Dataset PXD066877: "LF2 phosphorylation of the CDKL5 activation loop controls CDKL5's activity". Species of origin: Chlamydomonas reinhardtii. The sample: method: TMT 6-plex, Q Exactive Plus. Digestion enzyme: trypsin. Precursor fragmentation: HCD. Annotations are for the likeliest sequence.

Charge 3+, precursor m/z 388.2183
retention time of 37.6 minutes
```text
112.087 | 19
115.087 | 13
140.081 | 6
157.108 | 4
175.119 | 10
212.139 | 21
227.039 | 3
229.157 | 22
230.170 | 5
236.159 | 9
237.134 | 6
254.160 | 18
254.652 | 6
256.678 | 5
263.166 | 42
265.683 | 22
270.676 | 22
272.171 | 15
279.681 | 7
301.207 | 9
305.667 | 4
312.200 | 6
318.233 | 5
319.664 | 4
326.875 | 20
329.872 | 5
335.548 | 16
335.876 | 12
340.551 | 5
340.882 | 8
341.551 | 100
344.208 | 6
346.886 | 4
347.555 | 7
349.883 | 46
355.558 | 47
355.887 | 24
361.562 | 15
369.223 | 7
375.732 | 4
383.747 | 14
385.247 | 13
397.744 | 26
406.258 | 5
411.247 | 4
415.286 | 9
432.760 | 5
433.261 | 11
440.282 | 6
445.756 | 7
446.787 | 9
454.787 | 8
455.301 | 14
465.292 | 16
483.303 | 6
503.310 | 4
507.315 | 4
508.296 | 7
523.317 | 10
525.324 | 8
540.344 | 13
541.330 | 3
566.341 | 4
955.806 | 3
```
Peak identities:
- 175.12: y1 +R
- 272.17: y2 +P
- 525.32: y4 +PR
- 263.17: y4²⁺
- 301.21: b1 +[+229.1629]-A
- 229.16: b2²⁺ +R
- 319.66: b3²⁺ +T[+79.9663]
- 157.11: y1-H2O
- 254.16: y2-H2O
- 411.25: y3-NH3
- 507.32: y4-H2O
- 508.30: y4-NH3
- 254.65: y4-NH3²⁺
- 440.28: b2-NH3
- 540.34: b3-H3PO4
- 270.68: b3-H3PO4²⁺
- 355.56: precursor-H3PO4³⁺
- 112.09: imm. R-NH3
- 230.17: intact tag
Best match: [+229.1629]-ART[+79.9663]PRPR
Match confidence: secure
Elemental formula: C43[13C]4H85N17[15N]O14P
Monoisotopic mass: 1161.6335 Da
Error: -0.4 ppm
Matched intensity: 33%
Bond coverage: 5 of 6
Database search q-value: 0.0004
Measured neutral mass: 1161.633 Da
Stretches of unproven order: P4-R5